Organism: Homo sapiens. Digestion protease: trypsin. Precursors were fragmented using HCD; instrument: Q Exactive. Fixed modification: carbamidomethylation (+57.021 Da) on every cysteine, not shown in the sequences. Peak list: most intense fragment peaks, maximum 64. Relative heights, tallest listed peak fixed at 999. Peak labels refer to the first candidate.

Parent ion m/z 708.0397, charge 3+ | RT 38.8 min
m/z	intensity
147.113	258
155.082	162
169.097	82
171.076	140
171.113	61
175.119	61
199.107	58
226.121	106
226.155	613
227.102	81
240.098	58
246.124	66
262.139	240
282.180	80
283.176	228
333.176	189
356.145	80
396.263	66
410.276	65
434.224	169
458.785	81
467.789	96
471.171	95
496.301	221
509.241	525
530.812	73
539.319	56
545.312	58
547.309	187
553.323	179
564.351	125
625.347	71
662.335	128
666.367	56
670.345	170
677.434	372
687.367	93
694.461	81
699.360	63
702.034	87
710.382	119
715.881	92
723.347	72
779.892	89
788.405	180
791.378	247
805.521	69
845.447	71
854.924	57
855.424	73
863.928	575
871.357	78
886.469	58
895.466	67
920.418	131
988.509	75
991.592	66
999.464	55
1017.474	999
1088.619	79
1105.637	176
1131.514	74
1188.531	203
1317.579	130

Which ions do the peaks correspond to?
y1 +K = 147.113; y2 +D = 262.139; y3 +A = 333.176; y4 +T = 434.224; y5 +L = 547.309; y6 +D = 662.335; y7 +E = 791.378; y8 +E = 920.418; y9 +P = 1017.474; y9++ = 509.241; y10 +N = 1131.514; y11 +G = 1188.531; y12 +E = 1317.579; y13++ +K = 723.347; y16++ +PAL = 863.928; y19+++ +GPK = 670.345; b2 +LG = 171.113; b4 +PK = 396.263; b6 +PA = 564.351; b7 +L = 677.434; b9++ +KE = 467.789; b10 +G = 991.592; b10++ = 496.301; b11 +N = 1105.637; b11++ = 553.323; b13++ +PE = 666.367; b15++ +ED = 788.405; b17++ +LT = 895.466; b19++ +AD = 988.509; y9-H2O = 999.464; y16-H2O++ = 854.924; b9-H2O++ = 458.785; b11-NH3 = 1088.619; b17-H2O++ = 886.469; parent-H2O+++ = 702.034; int GP = 155.082; int PA = 169.097; int PE-CO = 199.107; int PK = 226.155; int PE = 227.102; int PAL = 282.180; int GPK = 283.176; int PEE = 356.145; int KPAL = 410.276; int PEED = 471.171; int PALKE = 539.319; y16-H2O++ isotope = 855.424

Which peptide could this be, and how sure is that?
LGPKPALKEGNPEEDLTADK, confident, 99%